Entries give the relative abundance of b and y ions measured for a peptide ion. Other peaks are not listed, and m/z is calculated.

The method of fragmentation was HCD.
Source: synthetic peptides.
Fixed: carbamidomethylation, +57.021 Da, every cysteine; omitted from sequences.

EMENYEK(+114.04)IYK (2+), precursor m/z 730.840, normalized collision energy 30
147.113 = 659 [y1]
261.090 = 509 [b2]
310.176 = 999 [y2]
390.133 = 150 [b3]
423.260 = 450 [y3]
479.256 = 80 [y6^2+]
504.176 = 100 [b4]
600.798 = 70 [y8^2+]
665.398 = 559 [y4]
794.441 = 959 [y5]
957.504 = 859 [y6]
1071.547 = 859 [y7]
1200.589 = 749 [y8]

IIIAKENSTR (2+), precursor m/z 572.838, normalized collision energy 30
175.119 = 50 [y1]
227.175 = 669 [b2]
340.259 = 170 [b3]
363.199 = 20 [y3]
367.693 = 150 [y6^2+]
403.212 = 200 [y7^2+]
411.297 = 50 [b4]
459.754 = 999 [y8^2+]
477.242 = 130 [y4]
516.296 = 380 [y9^2+]
606.284 = 360 [y5]
668.434 = 30 [b6]
734.379 = 420 [y6]
805.416 = 779 [y7]
918.500 = 939 [y8]
1031.584 = 40 [y9]

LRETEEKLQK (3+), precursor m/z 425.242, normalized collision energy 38
147.113 = 773 [y1]
270.192 = 381 [b2]
275.171 = 299 [y2]
388.255 = 360 [y3]
399.235 = 299 [b3]
443.735 = 134 [b7^2+]
500.283 = 999 [b4]
516.350 = 185 [y4]
629.325 = 793 [b5]
758.368 = 618 [b6]
886.463 = 340 [b7]

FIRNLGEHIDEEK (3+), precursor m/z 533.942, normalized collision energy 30
147.113 = 390 [y1]
261.160 = 10 [b2]
276.155 = 390 [y2]
351.208 = 20 [b6^2+]
385.688 = 400 [y6^2+]
405.198 = 120 [y3]
415.730 = 20 [b7^2+]
417.261 = 40 [b3]
450.209 = 20 [y7^2+]
478.720 = 30 [y8^2+]
484.259 = 899 [b8^2+]
520.225 = 340 [y4]
531.304 = 70 [b4]
540.801 = 230 [b9^2+]
598.315 = 999 [b10^2+]
633.309 = 460 [y5]
644.388 = 60 [b5]
662.836 = 889 [b11^2+]
670.334 = 120 [y11^2+]
701.409 = 190 [b6]
726.876 = 60 [y12^2+]
727.357 = 490 [b12^2+]
770.368 = 170 [y6]
830.452 = 859 [b7]
956.432 = 40 [y8]
967.511 = 160 [b8]
1080.595 = 20 [b9]

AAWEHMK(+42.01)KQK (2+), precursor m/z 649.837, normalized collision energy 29
143.081 = 50 [b2]
147.113 = 320 [y1]
275.171 = 160 [y2]
329.161 = 160 [b3]
403.266 = 160 [y3]
421.239 = 330 [y6^2+]
458.203 = 60 [b4]
485.761 = 160 [y7^2+]
573.372 = 200 [y4]
576.785 = 270 [b9^2+]
578.800 = 999 [y8^2+]
595.262 = 220 [b5]
614.319 = 230 [y9^2+]
704.412 = 340 [y5]
726.303 = 210 [b6]
841.471 = 629 [y6]
896.408 = 350 [b7]
970.514 = 360 [y7]
1024.503 = 290 [b8]
1152.562 = 140 [b9]
1156.593 = 50 [y8]

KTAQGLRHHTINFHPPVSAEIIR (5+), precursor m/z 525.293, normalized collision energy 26
175.119 = 160 [y1]
201.147 = 30 [y3^2+]
288.203 = 160 [y2]
301.187 = 50 [b3]
377.544 = 40 [b10^3+]
401.287 = 230 [y3]
442.764 = 80 [y8^2+]
446.759 = 40 [b8^2+]
491.290 = 999 [y9^2+]
502.276 = 110 [b13^3+]
515.289 = 160 [b9^2+]
530.330 = 190 [y4]
547.962 = 230 [b14^3+]
601.367 = 90 [y5]
645.687 = 90 [b17^3+]
674.698 = 100 [b18^3+]
675.369 = 60 [y17^3+]
688.399 = 170 [y6]
690.375 = 100 [y12^2+]
698.377 = 90 [b19^3+]
746.917 = 90 [y13^2+]
752.910 = 140 [b13^2+]
821.440 = 50 [b14^2+]
884.520 = 80 [y8]

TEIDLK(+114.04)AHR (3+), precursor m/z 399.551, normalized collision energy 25
156.593 = 10 [y2^2+]
175.119 = 110 [y1]
231.098 = 330 [b2]
312.178 = 110 [y2]
313.180 = 60 [y4^2+]
369.722 = 260 [y5^2+]
383.215 = 210 [y3]
427.236 = 370 [y6^2+]
459.209 = 10 [b4]
483.778 = 999 [y7^2+]
548.299 = 210 [y8^2+]
625.353 = 150 [y4]
738.437 = 80 [y5]
853.464 = 160 [y6]

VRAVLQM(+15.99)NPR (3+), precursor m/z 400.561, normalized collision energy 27
175.119 = 110 [y1]
213.645 = 30 [b4^2+]
267.129 = 10 [y4^2+]
270.187 = 50 [b5^2+]
272.172 = 350 [y2]
327.214 = 90 [b3]
331.158 = 20 [y5^2+]
334.216 = 40 [b6^2+]
386.215 = 350 [y3]
387.700 = 10 [y6^2+]
407.734 = 20 [b7^2+]
426.282 = 999 [b4]
533.250 = 420 [y4]
539.366 = 559 [b5]
550.803 = 40 [y9^2+]
661.309 = 150 [y5]
667.425 = 200 [b6]
774.393 = 10 [y6]
814.460 = 20 [b7]

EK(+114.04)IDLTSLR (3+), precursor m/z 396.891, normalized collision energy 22
175.119 = 80 [y1]
188.121 = 50 [y3^2+]
238.645 = 140 [y4^2+]
288.203 = 150 [y2]
295.187 = 30 [y5^2+]
300.653 = 10 [b4^2+]
372.188 = 70 [b2]
375.235 = 999 [y3]
407.719 = 20 [b6^2+]
476.283 = 849 [y4]
485.272 = 30 [b3]
589.367 = 110 [y5]
600.299 = 220 [b4]
704.394 = 90 [y6]
713.383 = 190 [b5]
814.430 = 10 [b6]

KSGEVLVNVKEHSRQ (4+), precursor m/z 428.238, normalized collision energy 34
147.076 = 50 [y1]
216.134 = 70 [b2]
264.138 = 70 [y4^2+]
273.156 = 30 [b3]
303.178 = 70 [y2]
357.213 = 20 [b7^2+]
366.200 = 20 [y9^3+]
390.210 = 310 [y3]
392.707 = 589 [y6^2+]
402.198 = 430 [b4]
442.241 = 440 [y7^2+]
499.262 = 929 [y8^2+]
501.267 = 999 [b5]
527.268 = 769 [y4]
548.797 = 699 [y9^2+]
605.339 = 180 [y10^2+]
614.351 = 450 [b6]
654.873 = 40 [y11^2+]
656.311 = 869 [y5]
713.419 = 30 [b7]
784.406 = 669 [y6]
883.474 = 130 [y7]
997.517 = 90 [y8]

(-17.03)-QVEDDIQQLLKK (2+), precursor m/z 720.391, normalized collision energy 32
147.113 = 430 [y1]
211.108 = 380 [b2]
275.208 = 669 [y2]
340.150 = 380 [b3]
379.250 = 30 [y6^2+]
388.292 = 410 [y3]
435.792 = 220 [y7^2+]
455.177 = 280 [b4]
493.306 = 300 [y8^2+]
501.376 = 340 [y4]
550.819 = 320 [y9^2+]
570.204 = 999 [b5]
615.340 = 290 [y10^2+]
629.434 = 370 [y5]
664.875 = 20 [y11^2+]
683.288 = 350 [b6]
757.493 = 679 [y6]
811.347 = 60 [b7]
870.577 = 360 [y7]
939.405 = 160 [b8]
985.604 = 260 [y8]
1052.490 = 140 [b9]
1100.631 = 300 [y9]
1229.674 = 70 [y10]